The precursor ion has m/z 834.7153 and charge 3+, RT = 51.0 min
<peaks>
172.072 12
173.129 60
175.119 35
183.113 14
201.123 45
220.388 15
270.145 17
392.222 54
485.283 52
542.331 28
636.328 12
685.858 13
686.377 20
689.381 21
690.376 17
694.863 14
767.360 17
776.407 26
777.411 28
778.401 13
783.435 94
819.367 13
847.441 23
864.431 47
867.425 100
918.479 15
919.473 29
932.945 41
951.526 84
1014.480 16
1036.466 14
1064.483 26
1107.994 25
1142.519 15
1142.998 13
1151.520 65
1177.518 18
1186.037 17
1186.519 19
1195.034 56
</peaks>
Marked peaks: b(8) at 864.43, b(13)++ at 694.86, b(16)++ at 867.43, b(17)++ at 932.95, b(18)++ at 1014.48, b(12)-H2O++ at 636.33, b(13)-H2O++ at 685.86
Matches:
#1 SRPEAVSHPLNTVTEDMYTNGSP - 60%
#2 another sequence or form - 40%

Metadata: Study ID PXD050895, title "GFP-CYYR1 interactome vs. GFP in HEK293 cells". The sample is from Homo sapiens. Experimental condition: strain: HEK293; material: cell lysate; extract: GFP-Trap affinity pull-down. The proteins were cleaved with trypsin. Setup: Q Exactive HF-X, HCD.